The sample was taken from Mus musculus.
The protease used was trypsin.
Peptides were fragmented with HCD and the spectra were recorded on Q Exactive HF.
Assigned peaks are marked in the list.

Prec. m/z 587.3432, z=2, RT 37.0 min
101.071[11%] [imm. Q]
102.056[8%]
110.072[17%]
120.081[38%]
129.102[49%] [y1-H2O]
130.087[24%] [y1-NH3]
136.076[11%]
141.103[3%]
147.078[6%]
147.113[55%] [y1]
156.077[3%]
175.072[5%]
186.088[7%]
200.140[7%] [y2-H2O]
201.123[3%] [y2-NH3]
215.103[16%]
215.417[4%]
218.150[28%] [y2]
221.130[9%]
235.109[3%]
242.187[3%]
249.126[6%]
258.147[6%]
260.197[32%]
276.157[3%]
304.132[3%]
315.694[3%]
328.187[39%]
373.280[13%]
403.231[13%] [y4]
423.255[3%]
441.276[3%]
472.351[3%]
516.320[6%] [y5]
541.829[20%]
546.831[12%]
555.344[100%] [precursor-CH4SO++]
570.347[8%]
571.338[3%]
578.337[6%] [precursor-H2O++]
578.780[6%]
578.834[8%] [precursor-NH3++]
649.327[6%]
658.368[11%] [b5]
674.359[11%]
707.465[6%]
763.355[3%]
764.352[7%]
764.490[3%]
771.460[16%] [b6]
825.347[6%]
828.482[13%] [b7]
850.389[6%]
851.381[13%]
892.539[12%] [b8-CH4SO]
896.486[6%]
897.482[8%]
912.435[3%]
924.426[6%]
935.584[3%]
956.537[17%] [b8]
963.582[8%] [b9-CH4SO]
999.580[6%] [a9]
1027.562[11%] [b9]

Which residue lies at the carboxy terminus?
It is lysine (K).

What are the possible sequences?
M(ox)LRQILGQAK
Probability correct: 0.99

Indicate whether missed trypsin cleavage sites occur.
1, after R3.

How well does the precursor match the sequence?
Since the calculated m/z is 587.3423, the error works out to +1.6 ppm.